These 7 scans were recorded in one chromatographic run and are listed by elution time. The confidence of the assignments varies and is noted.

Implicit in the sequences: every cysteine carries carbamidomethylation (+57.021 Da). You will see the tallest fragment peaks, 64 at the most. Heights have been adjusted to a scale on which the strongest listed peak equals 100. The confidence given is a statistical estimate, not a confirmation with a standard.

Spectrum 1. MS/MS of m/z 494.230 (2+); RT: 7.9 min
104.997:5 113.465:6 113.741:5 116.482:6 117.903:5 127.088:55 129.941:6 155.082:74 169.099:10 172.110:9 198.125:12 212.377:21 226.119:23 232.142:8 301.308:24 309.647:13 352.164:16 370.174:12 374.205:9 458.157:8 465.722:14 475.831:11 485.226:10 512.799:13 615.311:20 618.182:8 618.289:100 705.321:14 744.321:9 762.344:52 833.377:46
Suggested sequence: GPAGSP[Oxidation]GSEGR 70%; else anything else 30%
Annotated peaks:
104.997 5 n/a
113.465 6 n/a
113.741 5 n/a
116.482 6 n/a
117.903 5 n/a
127.088 55 a2
129.941 6 n/a
155.082 74 b2
169.099 10 internal PA
172.110 9 n/a
198.125 12 a3
212.377 21 n/a
226.119 23 b3
232.142 8 y2
301.308 24 n/a
309.647 13 y6++
352.164 16 b5-H2O
370.174 12 b5
374.205 9 n/a
458.157 8 n/a
465.722 14 y10++
475.831 11 n/a
485.226 10 precursor-H2O++
512.799 13 n/a
615.311 20 n/a
618.182 8 n/a
618.289 100 y6
705.321 14 y7
744.321 9 n/a
762.344 52 y8
833.377 46 y9

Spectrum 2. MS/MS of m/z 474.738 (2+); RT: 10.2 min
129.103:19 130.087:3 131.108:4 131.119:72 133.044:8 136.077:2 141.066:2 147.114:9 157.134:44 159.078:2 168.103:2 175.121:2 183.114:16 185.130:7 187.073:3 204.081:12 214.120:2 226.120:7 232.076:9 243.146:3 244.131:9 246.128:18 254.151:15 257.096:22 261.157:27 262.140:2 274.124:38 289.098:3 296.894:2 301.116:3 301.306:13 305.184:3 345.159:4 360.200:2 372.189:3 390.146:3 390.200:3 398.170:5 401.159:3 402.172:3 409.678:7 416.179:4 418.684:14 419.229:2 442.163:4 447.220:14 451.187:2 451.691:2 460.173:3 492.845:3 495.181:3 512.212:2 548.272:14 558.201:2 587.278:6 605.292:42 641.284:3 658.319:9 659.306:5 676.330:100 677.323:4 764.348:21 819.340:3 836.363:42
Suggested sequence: ALSEENTGK 95%
Backbone bonds with an ion: 6 of 8
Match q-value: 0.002
Peptide ends: one end was not made by the enzyme
Annotated peaks:
129.103 19 y1-H2O
130.087 3 y1-NH3
131.108 4 n/a
131.119 72 n/a
133.044 8 n/a
136.077 2 n/a
141.066 2 n/a
147.114 9 y1
157.134 44 a2
159.078 2 n/a
168.103 2 n/a
175.121 2 n/a
183.114 16 n/a
185.130 7 b2
187.073 3 n/a
204.081 12 n/a
214.120 2 n/a
226.120 7 n/a
232.076 9 n/a
243.146 3 n/a
244.131 9 n/a
246.128 18 n/a
254.151 15 b3-H2O
257.096 22 n/a
261.157 27 n/a
262.140 2 n/a
274.124 38 n/a
289.098 3 n/a
296.894 2 n/a
301.116 3 n/a
301.306 13 n/a
305.184 3 y3
345.159 4 n/a
360.200 2 n/a
372.189 3 n/a
390.146 3 n/a
390.200 3 n/a
398.170 5 n/a
401.159 3 n/a
402.172 3 n/a
409.678 7 n/a
416.179 4 n/a
418.684 14 n/a
419.229 2 y4
442.163 4 n/a
447.220 14 n/a
451.187 2 n/a
451.691 2 n/a
460.173 3 n/a
492.845 3 n/a
495.181 3 n/a
512.212 2 n/a
548.272 14 y5
558.201 2 n/a
587.278 6 n/a
605.292 42 n/a
641.284 3 n/a
658.319 9 n/a
659.306 5 y6-H2O
676.330 100 n/a
677.323 4 y6
764.348 21 y7
819.340 3 n/a
836.363 42 n/a

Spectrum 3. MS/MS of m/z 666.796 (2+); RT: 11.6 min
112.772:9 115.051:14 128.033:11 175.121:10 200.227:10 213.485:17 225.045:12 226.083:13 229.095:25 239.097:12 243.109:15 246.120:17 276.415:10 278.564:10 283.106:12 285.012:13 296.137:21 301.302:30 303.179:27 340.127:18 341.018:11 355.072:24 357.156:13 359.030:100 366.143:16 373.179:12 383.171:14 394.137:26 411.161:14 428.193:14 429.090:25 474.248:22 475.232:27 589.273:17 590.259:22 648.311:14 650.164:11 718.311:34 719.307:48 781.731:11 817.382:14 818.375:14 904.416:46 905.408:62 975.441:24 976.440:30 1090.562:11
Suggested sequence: GGNQASVEN[Deamidated]GN[Deamidated]AGR 98%
Backbone bonds with an ion: 10 of 13
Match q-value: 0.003
Annotated peaks:
112.772 9 n/a
115.051 14 b2
128.033 11 n/a
175.121 10 y1
200.227 10 n/a
213.485 17 n/a
225.045 12 n/a
226.083 13 n/a
229.095 25 b3
239.097 12 n/a
243.109 15 n/a
246.120 17 n/a
276.415 10 n/a
278.564 10 n/a
283.106 12 n/a
285.012 13 n/a
296.137 21 n/a
301.302 30 n/a
303.179 27 y3
340.127 18 b4-NH3
341.018 11 n/a
355.072 24 n/a
357.156 13 b4
359.030 100 n/a
366.143 16 n/a
373.179 12 n/a
383.171 14 n/a
394.137 26 n/a
411.161 14 b5-NH3
428.193 14 b5
429.090 25 n/a
474.248 22 n/a
475.232 27 y5
589.273 17 n/a
590.259 22 y6
648.311 14 n/a
650.164 11 n/a
718.311 34 n/a
719.307 48 y7
781.731 11 n/a
817.382 14 n/a
818.375 14 y8
904.416 46 n/a
905.408 62 y9
975.441 24 n/a
976.440 30 y10
1090.562 11 n/a

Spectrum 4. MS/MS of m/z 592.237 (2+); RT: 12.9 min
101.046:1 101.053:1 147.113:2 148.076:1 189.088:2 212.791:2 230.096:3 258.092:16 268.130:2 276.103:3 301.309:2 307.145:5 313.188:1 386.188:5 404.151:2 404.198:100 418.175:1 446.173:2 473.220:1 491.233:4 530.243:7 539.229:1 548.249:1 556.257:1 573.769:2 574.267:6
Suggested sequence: unidentified

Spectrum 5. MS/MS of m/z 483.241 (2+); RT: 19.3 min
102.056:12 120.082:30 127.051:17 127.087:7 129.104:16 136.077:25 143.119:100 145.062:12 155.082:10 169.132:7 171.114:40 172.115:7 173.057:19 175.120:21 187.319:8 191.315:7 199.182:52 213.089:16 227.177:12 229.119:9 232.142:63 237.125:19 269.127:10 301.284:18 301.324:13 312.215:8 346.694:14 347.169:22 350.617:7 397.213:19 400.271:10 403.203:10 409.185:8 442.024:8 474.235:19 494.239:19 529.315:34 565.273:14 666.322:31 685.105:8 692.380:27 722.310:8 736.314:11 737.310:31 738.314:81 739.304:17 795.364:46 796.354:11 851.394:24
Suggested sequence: AVETAFN[Deamidated]GR 99%
Backbone bonds with an ion: 7 of 8
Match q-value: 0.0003
Annotated peaks:
102.056 12 Imm-E
120.082 30 Imm-F
127.051 17 n/a
127.087 7 n/a
129.104 16 n/a
136.077 25 n/a
143.119 100 a2
145.062 12 n/a
155.082 10 n/a
169.132 7 n/a
171.114 40 b2
172.115 7 b2 13C
173.057 19 n/a
175.120 21 y1
187.319 8 n/a
191.315 7 n/a
199.182 52 n/a
213.089 16 n/a
227.177 12 n/a
229.119 9 n/a
232.142 63 y2
237.125 19 n/a
269.127 10 n/a
301.284 18 n/a
301.324 13 n/a
312.215 8 n/a
346.694 14 n/a
347.169 22 y3
350.617 7 n/a
397.213 19 n/a
400.271 10 n/a
403.203 10 n/a
409.185 8 n/a
442.024 8 n/a
474.235 19 precursor-H2O++
494.239 19 y4
529.315 34 n/a
565.273 14 y5
666.322 31 y6
685.105 8 n/a
692.380 27 n/a
722.310 8 n/a
736.314 11 n/a
737.310 31 n/a
738.314 81 n/a
739.304 17 n/a
795.364 46 y7
796.354 11 n/a
851.394 24 n/a

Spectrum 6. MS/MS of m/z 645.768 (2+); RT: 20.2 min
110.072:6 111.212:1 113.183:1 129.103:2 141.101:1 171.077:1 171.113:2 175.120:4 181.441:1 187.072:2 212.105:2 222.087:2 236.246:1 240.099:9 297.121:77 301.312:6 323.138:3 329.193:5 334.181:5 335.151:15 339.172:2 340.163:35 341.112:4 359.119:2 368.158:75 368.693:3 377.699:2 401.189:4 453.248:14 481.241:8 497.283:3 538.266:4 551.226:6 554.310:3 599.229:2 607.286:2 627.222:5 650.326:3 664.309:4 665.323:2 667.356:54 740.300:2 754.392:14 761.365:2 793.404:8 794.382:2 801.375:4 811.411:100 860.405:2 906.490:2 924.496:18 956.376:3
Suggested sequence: SN[Ammonia-loss]SSMHITDCR 35%; else anything else 65%
Annotated peaks:
110.072 6 Imm-H
111.212 1 n/a
113.183 1 n/a
129.103 2 n/a
141.101 1 n/a
171.077 1 n/a
171.113 2 n/a
175.120 4 y1
181.441 1 n/a
187.072 2 n/a
212.105 2 n/a
222.087 2 n/a
236.246 1 n/a
240.099 9 n/a
297.121 77 n/a
301.312 6 n/a
323.138 3 n/a
329.193 5 n/a
334.181 5 n/a
335.151 15 y2
339.172 2 n/a
340.163 35 n/a
341.112 4 b4-H2O
359.119 2 b4
368.158 75 n/a
368.693 3 n/a
377.699 2 n/a
401.189 4 y6++
453.248 14 n/a
481.241 8 n/a
497.283 3 n/a
538.266 4 n/a
551.226 6 y4
554.310 3 n/a
599.229 2 a6
607.286 2 n/a
627.222 5 b6
650.326 3 n/a
664.309 4 y5
665.323 2 n/a
667.356 54 n/a
740.300 2 b7
754.392 14 n/a
761.365 2 n/a
793.404 8 n/a
794.382 2 n/a
801.375 4 y6
811.411 100 n/a
860.405 2 n/a
906.490 2 n/a
924.496 18 n/a
956.376 3 b9

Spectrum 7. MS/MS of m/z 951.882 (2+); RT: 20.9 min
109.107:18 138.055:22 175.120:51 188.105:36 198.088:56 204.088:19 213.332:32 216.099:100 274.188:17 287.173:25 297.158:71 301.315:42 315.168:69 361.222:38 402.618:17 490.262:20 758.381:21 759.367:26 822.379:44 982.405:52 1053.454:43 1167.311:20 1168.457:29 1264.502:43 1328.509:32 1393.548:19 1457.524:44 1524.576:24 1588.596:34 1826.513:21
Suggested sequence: NTVMECDACGM[Oxidation]QQ[Deamidated]SVR 95%; else NTVMECDACGM[Oxidation]Q[Deamidated]QSVR 5%
These differ only in where the modification sits.
Backbone bonds with an ion: 10 of 15
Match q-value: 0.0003
Annotated peaks (best match):
109.107 18 n/a
138.055 22 n/a
175.120 51 y1
188.105 36 a2
198.088 56 b2-H2O
204.088 19 n/a
213.332 32 n/a
216.099 100 b2
274.188 17 y2
287.173 25 a3
297.158 71 b3-H2O
301.315 42 n/a
315.168 69 b3
361.222 38 y3
402.618 17 n/a
490.262 20 y4
758.381 21 y7-CH4SO
759.367 26 n/a
822.379 44 y7
982.405 52 y8
1053.454 43 y9
1167.311 20 n/a
1168.457 29 n/a
1264.502 43 y11-CH4SO
1328.509 32 y11
1393.548 19 y12-CH4SO
1457.524 44 n/a
1524.576 24 n/a
1588.596 34 y13
1826.513 21 n/a

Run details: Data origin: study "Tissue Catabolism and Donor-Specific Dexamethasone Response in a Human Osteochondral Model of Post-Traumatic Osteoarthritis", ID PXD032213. The origin of the sample is Homo sapiens. The sample: material: explant culture medium; clinical group: normal (Collins grade 0-1); treatment: mechanical injury + TNF-alpha/IL-6/sIL-6R; dose: 60% strain impact; 25 ng/mL TNF-alpha + 50 ng/mL IL-6 + 250 ng/mL sIL-6R; time: pooled medium days 3-21; medium: low-glucose phenol red-free DMEM. Digest: trypsin. These are HCD spectra acquired on Q Exactive HF-X.